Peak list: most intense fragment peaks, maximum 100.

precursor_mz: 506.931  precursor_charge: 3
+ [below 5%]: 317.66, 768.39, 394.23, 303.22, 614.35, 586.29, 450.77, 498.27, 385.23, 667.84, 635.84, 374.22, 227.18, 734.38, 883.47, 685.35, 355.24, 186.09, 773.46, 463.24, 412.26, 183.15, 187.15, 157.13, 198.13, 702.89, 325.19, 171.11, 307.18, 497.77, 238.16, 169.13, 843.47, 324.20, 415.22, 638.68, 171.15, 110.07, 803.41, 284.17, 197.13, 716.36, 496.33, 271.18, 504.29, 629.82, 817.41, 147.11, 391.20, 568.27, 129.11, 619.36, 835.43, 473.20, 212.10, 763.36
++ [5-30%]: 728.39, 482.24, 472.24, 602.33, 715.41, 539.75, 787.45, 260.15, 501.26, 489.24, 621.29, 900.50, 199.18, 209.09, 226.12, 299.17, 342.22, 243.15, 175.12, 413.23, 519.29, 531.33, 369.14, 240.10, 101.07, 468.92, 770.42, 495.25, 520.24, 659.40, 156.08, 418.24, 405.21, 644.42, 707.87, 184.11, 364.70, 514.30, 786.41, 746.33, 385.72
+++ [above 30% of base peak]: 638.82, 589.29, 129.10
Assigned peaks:
  129.11 immonium R
  175.12 y1
  226.12 b2-NH3
  243.15 b2
  260.15 y4^2
  317.66 y5^2
  324.20 b3-H2O
  325.19 b3-NH3
  342.22 b3
  415.22 VVDT internal
  468.92 y12^3
  482.24 y8^2
  501.26 parent-NH3^3
  519.29 y4
  539.75 y9^2
  589.29 y10^2
  629.82 y11-H2O^2
  638.82 y11^2
  746.33 y6-NH3
  763.36 y6
Peptide matches:
- NKVVDTVEDGMRR (99%)
Modifications: none
Calculated monoisotopic mass: 1517.7620 Da
Explained intensity: 40%
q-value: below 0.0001
Precursor neutral mass: 1517.771 Da
Order not shown by the fragments: T6-V7, G10-R12
Apparently also in the isolation window: LGQLIDQAR (2+, m/z 507.29): b2 171.11, b3 299.17, y3 374.22, b4 412.26, y4 489.24, y5 602.33, y6 715.41, y7 843.47

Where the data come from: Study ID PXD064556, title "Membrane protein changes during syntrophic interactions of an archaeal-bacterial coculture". Species in the dataset: Nitratidesulfovibrio vulgaris str. Hildenborough and Methanococcus maripaludis S2. Conditions of this sample: material: whole cells; medium: CCMA medium, anaerobic, 37 °C; time: stationary phase. For digestion, trypsin was used. Acquired on Orbitrap Exploris 480 with HCD.